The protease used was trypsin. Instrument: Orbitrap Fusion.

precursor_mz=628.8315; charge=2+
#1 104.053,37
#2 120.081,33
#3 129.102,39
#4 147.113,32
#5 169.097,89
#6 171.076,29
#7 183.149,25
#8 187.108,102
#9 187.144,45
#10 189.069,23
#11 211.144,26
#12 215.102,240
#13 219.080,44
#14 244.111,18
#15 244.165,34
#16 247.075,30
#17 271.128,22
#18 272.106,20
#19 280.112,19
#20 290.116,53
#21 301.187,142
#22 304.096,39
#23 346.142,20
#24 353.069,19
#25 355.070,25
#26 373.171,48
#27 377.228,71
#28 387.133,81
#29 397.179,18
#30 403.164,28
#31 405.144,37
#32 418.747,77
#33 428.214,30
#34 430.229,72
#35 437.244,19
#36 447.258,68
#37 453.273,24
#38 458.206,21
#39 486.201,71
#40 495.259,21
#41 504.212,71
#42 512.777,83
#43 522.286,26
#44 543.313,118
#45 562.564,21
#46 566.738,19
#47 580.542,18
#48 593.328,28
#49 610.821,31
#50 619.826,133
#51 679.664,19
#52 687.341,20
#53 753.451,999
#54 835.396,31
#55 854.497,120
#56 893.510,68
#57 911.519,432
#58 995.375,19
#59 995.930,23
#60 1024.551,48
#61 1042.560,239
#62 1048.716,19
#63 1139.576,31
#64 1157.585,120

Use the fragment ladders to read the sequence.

Precursor neutral mass is 1255.648 Da (m/z 628.8315, charge state 2+).

The y series goes from the C-terminus, and its starting value is water plus a proton (19.018):
y1 147.113: +128.095 = K
y2 244.165: +97.052 = P
y3 301.187: +57.022 = G
y4 430.229: +129.042 = E
y5 543.313: +113.084 = L/I
y7 753.451: +210.138 = a gap that may be L/I + P (this step gives no order)
y8 854.497: +101.046 = T
y9 911.519: +57.022 = G
y10 1042.560: +131.041 = M
y11 1157.585: +115.025 = D
From the final y ion to the full peptide (MH+): 99.07 = V

b series read N-terminus first; origin at a proton (1.007):
b2 215.102: +214.095 = a gap that may be D + V (this step gives no order)
b3 346.142: +131.040 = M
b4 403.164: +57.022 = G
b5 504.212: +101.048 = T

Sequence with mass gaps: VDMGT{210.138}LEGPK. Mass does not tell L from I, so L stands for either.

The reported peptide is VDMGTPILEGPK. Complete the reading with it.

210.138: PI, 210.137 by calculation
The whole peptide comes to 1255.648 Da, against 1255.648 measured.

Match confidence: almost certain, 99%
Annotated peaks: 147.113 y1, 244.165 y2, 301.187 y3, 430.229 y4, 543.313 y5, 753.451 y7, 377.228 y7^2, 854.497 y8, 911.519 y9, 1042.560 y10, 1157.585 y11, 215.102 b2, 346.142 b3, 403.164 b4, 504.212 b5, 129.102 y1-H2O, 418.747 y8-H2O^2, 893.510 y9-H2O, 447.258 y9-H2O^2, 1024.551 y10-H2O, 512.777 y10-H2O^2, 1139.576 y11-H2O, 486.201 b5-H2O, 187.108 a2, 619.826 prec-H2O^2, 183.149 internal PI-CO, 189.069 internal MG, 211.144 internal PI, 219.080 internal DM-CO, 247.075 internal DM, 272.106 internal MGT-H2O, 290.116 internal MGT, 304.096 internal DMG, 405.144 internal DMGT, 453.273 internal PILE, 104.053 imm. M